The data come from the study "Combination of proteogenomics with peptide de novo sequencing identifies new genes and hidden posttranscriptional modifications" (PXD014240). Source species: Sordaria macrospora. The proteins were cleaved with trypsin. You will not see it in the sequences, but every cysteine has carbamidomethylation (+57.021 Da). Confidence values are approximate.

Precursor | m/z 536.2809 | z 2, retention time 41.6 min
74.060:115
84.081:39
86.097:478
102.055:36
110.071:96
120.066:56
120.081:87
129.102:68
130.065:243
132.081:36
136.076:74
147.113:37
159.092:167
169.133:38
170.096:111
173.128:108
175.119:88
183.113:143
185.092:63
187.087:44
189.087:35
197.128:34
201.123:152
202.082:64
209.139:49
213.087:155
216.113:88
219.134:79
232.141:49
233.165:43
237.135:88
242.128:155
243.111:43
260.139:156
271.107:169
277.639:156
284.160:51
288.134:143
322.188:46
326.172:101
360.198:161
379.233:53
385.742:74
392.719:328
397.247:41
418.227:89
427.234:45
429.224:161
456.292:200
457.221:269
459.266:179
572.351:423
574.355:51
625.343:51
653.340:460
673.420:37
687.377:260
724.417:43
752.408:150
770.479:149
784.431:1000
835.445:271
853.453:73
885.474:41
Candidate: WTPDLVQGR
ID confidence: confident, 99%
Next best: -
Molecular formula: C48H74N14O14 | Precursor error: -3.4 ppm | Explained intensity: 45% | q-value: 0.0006 | From protein: Maltose/galactoside acetyltransferase domain-containing protein (SMACR_08658, A0A8S8ZKL0) | Protein's organism: Sordaria macrospora | Neutral mass: 1070.547 Da | Peptide ends: one end was not made by the enzyme
Ions assigned: {"175.119": "y1", "232.141": "y2", "360.198": "y3", "459.266": "y4", "572.351": "y5", "687.377": "y6", "784.431": "y7", "392.719": "y7(2+)", "885.474": "y8", "288.134": "b2", "260.139": "a2", "185.092": "int. PD-28", "213.087": "int. PD", "326.172": "int. PDL", "74.060": "imm(T)", "86.097": "imm(L/I)", "159.092": "imm(W)"}